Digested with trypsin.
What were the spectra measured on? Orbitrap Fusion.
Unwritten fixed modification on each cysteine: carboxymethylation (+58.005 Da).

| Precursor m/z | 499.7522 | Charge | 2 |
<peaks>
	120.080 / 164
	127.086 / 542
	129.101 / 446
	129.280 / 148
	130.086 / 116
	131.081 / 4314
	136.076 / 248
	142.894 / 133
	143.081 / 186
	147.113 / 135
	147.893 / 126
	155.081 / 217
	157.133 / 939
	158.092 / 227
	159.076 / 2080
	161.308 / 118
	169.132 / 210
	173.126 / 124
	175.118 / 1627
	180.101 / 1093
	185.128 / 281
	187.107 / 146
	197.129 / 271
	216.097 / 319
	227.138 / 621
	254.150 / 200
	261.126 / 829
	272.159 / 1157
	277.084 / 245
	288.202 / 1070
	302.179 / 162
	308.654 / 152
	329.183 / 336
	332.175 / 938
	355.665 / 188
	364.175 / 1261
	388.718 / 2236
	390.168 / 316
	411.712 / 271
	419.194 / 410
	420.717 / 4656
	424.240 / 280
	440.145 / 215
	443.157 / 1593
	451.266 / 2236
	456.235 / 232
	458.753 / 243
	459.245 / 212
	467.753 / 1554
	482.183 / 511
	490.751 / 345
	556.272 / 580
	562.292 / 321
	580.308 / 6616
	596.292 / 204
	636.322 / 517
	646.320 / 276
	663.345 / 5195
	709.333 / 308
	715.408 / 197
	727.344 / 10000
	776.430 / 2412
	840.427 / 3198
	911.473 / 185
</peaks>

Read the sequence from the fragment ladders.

With a charge of 2+, the precursor at m/z 499.7522 amounts to 997.490 Da as a neutral molecule.

y series | from C-terminus | start H2O + H+ (19.018):
y1 175.118: +156.100 = R
y2 288.202: +113.084 = L/I
y3 451.266: +163.064 = Y
y4 580.308: +129.042 = E
y5 727.344: +147.036 = M(+15.99)
y6 840.427: +113.083 = L/I
Difference between MH+ and the last y ion: 158.07 = a gap (could be A + S, or G + T, in either order)

b ladder, starting at 1.007 for a proton, read from the N-terminus:
b2 159.076: +158.069 = a gap (could be A + S, or G + T, in either order)
b3 272.159: +113.083 = L/I
b4 419.194: +147.035 = M(+15.99)

What the steps support is {158.069}LM[Oxidation]EYLR; they leave the rest open. Mass does not tell L from I, so L stands for either.

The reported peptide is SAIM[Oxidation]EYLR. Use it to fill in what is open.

SA accounts for the 158.069 gap (calc. 158.069).
Calculated mass 997.490 Da; observed 997.490 Da.

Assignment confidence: high, 99%
Peak labels:
y1: 175.118
y2: 288.202
y3: 451.266
y4: 580.308
y5: 727.344
y5++: 364.175
y6: 840.427
y6++: 420.717
y7++: 456.235
b2: 159.076
b3: 272.159
b4: 419.194
y1-NH3: 158.092
y4-H2O: 562.292
y5-CH4SO: 663.345
y5-H2O: 709.333
y5-CH4SO++: 332.175
y5-NH3++: 355.665
y6-CH4SO: 776.430
y6-CH4SO++: 388.718
y6-H2O++: 411.712
y7-CH4SO++: 424.240
b3-H2O: 254.150
a2: 131.081
p-CH4SO++: 467.753
p-H2O++: 490.751
int AI-CO: 157.133
int AI: 185.128
int IM[Oxidation]: 261.126
int M[Oxidation]E: 277.084
int IM[Oxidation]E: 390.168
int M[Oxidation]EY: 440.145
immonium Y: 136.076